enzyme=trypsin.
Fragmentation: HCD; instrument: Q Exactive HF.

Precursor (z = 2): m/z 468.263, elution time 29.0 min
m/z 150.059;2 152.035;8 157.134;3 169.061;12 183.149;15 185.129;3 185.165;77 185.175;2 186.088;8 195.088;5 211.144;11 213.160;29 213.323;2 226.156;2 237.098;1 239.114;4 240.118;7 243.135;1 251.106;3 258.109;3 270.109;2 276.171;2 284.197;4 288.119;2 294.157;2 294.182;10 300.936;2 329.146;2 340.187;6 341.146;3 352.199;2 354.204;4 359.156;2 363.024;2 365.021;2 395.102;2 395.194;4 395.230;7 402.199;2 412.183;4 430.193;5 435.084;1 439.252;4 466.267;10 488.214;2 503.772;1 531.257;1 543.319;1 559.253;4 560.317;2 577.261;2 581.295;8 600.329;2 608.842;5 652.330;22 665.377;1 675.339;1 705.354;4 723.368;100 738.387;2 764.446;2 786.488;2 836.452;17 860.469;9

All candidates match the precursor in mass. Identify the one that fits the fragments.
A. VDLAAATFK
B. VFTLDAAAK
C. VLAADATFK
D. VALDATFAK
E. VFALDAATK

Choice C, VLAADATFK.

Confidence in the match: 99%
Peak assignments: y7 at 723.368 | a2 at 185.165 | b2 at 213.160 | y6 at 652.330 | y8 at 836.452 | y2 at 294.182 | y4 at 466.267 | y5 at 581.295 | y3 at 395.230 | y7-H2O at 705.354 | b3 at 284.197 | int. LA-CO at 157.134 | int. AAD at 258.109 | int. LA at 185.129 | int. ADAT at 359.156 | int. DAT-H2O at 270.109 | y2-H2O at 276.171 | int. AADA at 329.146 | int. DAT at 288.119